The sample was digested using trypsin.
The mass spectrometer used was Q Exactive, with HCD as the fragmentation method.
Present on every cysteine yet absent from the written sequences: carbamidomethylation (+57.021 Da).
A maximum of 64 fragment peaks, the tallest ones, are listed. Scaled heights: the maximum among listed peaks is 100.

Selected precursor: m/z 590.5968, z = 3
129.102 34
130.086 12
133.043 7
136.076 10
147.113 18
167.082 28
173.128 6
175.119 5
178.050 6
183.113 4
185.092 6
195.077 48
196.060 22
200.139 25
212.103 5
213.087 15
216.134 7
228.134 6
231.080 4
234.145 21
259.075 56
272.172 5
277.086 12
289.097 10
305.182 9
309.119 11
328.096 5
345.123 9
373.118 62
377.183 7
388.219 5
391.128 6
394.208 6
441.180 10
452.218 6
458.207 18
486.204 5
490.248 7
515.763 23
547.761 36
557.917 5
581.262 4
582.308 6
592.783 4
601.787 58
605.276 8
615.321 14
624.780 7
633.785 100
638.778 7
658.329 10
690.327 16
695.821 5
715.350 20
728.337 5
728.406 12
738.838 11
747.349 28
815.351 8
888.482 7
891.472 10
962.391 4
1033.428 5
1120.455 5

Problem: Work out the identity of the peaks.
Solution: 147.113 y1, 234.145 y2, 305.182 y3, 452.218 y4, 581.262 y5, 490.248 y8^2, 547.761 y9^2, 605.276 y10^2, 633.785 y11^2, 690.327 y12^2, 747.349 y13^2, 277.086 b2, 391.128 b3, 129.102 y1-18, 130.086 y1-17, 216.134 y2-18, 388.219 y4-64, 515.763 y9-64^2, 601.787 y11-64^2, 624.780 y11-18^2, 658.329 y12-64^2, 715.350 y13-64^2, 738.838 y13-17^2, 213.087 b2-64, 259.075 b2-18, 373.118 b3-18, 486.204 b4-18, 200.139 int. NI-28, 228.134 int. NI

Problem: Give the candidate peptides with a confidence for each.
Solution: EM[Oxidation]NIGDDRLEEM[Oxidation]ASK
Reliability: very strong
Alternative assignments: none in contention

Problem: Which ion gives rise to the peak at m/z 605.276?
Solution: m/z 605.276 is due to y10^2, that is, the last 10 residues (DDRLEEMASK), charge 2+.

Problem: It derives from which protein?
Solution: Iron-containing alcohol dehydrogenase (Cthe_0101, A3DBL3, Acetivibrio thermocellus), residues 347 to 361.

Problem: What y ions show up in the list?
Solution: y1, y2, y3, y4, y5, y8, y9, y10, y11, y12 and y13.

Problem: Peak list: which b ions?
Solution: b2 and b3.